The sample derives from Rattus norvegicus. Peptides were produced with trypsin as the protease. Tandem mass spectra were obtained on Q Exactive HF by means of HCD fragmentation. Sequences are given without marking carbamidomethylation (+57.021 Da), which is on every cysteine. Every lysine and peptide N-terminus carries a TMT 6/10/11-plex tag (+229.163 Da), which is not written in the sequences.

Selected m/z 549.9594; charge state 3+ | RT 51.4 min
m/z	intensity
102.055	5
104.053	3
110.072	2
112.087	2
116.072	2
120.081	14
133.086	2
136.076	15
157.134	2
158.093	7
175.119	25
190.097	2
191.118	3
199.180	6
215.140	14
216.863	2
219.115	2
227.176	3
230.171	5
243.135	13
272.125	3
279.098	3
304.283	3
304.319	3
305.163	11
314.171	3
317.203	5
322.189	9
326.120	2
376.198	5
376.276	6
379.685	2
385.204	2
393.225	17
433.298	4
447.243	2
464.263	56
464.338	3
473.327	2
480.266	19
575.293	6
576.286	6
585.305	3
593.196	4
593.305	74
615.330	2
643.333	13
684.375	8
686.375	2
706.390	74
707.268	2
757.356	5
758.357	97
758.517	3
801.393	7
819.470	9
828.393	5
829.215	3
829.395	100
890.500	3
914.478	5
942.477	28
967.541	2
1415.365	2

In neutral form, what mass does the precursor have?
By the relation M = (m/z − 1.00728) × 3, M is 1646.856 Da.

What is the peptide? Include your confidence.
SYYDAILEAAFR
Assignment confidence: 99%

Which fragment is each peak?
175.119 y1
322.189 y2
393.225 y3
464.263 y4
593.305 y5
706.390 y6
819.470 y7
317.203 b1
480.266 b2
643.333 b3
758.357 b4
829.395 b5
942.477 b6
158.093 y1-NH3
305.163 y2-NH3
376.198 y3-NH3
575.293 y5-H2O
615.330 a3
914.478 a6
191.118 internal AF-CO
199.180 internal IL-CO
215.140 internal LE-CO
219.115 internal AF
227.176 internal IL
243.135 internal LE
272.125 internal EAA
279.098 internal YD
314.171 internal LEA
102.055 immonium E
112.087 immonium R-NH3
120.081 immonium F
136.076 immonium Y
230.171 tag ion

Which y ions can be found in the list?
y1, y2, y3, y4, y5, y6 and y7.

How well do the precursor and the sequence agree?
Using the theoretical m/z of 549.9575, one obtains an error of +3.4 ppm.